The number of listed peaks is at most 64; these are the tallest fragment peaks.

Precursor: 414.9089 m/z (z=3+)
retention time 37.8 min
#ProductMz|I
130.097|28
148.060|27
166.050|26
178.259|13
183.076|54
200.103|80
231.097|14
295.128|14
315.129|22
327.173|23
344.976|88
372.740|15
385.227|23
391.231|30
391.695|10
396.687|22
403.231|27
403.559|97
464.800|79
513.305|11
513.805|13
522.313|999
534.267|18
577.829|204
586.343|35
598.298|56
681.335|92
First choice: AQDLATVRQKL [90%]
Molecular formula: C53H95N17O17
Bonds covered: 4 of 10
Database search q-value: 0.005
From protein: Glial fibrillary acidic protein (GFAP, P14136)
Residues: 145-155
Organism: Homo sapiens
Measured neutral mass: 1241.705 Da
Ions assigned:
y9^2	522.31
y10-17^2	577.83
b2	200.10
y8^2	464.80
b2-17	183.08
y10^2	586.34
y10^3	391.23
b3	315.13
y6^2	372.74
y9-17^2	513.81
y9-18^2	513.31

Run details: The sample was taken from Homo sapiens. Sample conditions: material: brain tumor tissue; clinical group: medulloblastoma; extract: HLA class I immunoprecipitation (W6/32). The peptides were not produced by a protease digestion step. Spectra were acquired by CID fragmentation; the instrument was Orbitrap Fusion Lumos.